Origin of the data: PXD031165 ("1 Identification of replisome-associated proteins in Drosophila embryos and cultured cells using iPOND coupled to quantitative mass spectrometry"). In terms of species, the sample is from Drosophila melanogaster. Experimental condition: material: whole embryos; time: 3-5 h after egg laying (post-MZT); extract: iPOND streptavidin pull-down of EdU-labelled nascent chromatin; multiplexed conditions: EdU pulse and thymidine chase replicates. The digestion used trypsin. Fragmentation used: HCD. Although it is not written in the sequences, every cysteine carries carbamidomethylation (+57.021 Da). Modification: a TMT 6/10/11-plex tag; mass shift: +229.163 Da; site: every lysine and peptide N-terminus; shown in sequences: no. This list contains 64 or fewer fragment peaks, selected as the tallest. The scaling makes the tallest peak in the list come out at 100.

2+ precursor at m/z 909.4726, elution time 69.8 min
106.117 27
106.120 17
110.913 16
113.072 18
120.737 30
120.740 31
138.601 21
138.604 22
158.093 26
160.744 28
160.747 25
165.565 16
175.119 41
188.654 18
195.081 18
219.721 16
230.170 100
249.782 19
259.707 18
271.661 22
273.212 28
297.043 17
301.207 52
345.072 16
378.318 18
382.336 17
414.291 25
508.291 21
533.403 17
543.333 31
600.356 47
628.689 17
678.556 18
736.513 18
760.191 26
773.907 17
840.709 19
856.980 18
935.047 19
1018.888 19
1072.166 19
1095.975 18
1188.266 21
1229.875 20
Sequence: ALEGMQAIQSEQQR - 90%
Formula: C72[13C]4H129N22[15N]O26S
Intensity explained: 33%
Protein: Claspin (Claspin, Q8IRB5)
Residues: 498-511
Species: Drosophila melanogaster
Measured neutral mass: 1816.931 Da
Residues the ladder does not order: M5-Q13
Labelled peaks:
175.12	y1
301.21	b1
414.29	b2
543.33	b3
600.36	b4
158.09	y1-NH3
273.21	a1
230.17	cleaved tag